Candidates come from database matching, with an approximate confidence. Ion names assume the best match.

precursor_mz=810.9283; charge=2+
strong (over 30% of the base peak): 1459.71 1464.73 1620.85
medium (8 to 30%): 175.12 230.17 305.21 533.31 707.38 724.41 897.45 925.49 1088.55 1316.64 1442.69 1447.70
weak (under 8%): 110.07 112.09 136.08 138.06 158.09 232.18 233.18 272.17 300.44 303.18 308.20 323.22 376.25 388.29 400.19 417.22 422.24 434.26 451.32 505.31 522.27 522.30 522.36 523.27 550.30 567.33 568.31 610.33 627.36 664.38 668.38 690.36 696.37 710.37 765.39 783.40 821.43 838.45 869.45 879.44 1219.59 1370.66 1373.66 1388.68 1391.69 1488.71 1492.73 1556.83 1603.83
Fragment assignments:
Imm-R-NH3	112.09
Imm-Y	136.08
y1-NH3	158.09
y1	175.12
y3	303.18
intact tag	305.21
int PPL	308.20
y4-NH3	400.19
y4	417.22
int NPPL	422.24
a2	505.31
b2	533.31
int PPLNGA	550.30
y6-NH3	610.33
y6	627.36
a3	668.38
b3	696.37
y7-NH3	707.38
y7	724.41
b4-H2O	765.39
b4	783.40
y8-NH3	821.43
y8	838.45
a5	869.45
b5-H2O	879.44
b5	897.45
y9	925.49
y10	1088.55
y11	1219.59
precursor	1620.85
Sequence: [TMTpro]-PMYSNPPLNGAR (confidence 0.99)
Mods: a TMTpro tag on the N-terminus; Chemical formula: C65[13C]7H114N18[15N]2O20S; Calculated mass: 1619.8415 Da; Precursor mass error: +0.4 ppm; Backbone bonds with an ion: 9 of 11; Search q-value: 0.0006; Protein's organism: Homo sapiens; Precursor neutral mass: 1619.842 Da

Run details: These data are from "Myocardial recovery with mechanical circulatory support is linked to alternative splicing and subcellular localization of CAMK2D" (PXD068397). The sample is from Homo sapiens. The proteins underwent trypsin digestion. Measurements were performed with Q Exactive HF-X as the instrument. Where isotope peaks gave a fragment's charge, it was converted to its singly charged m/z.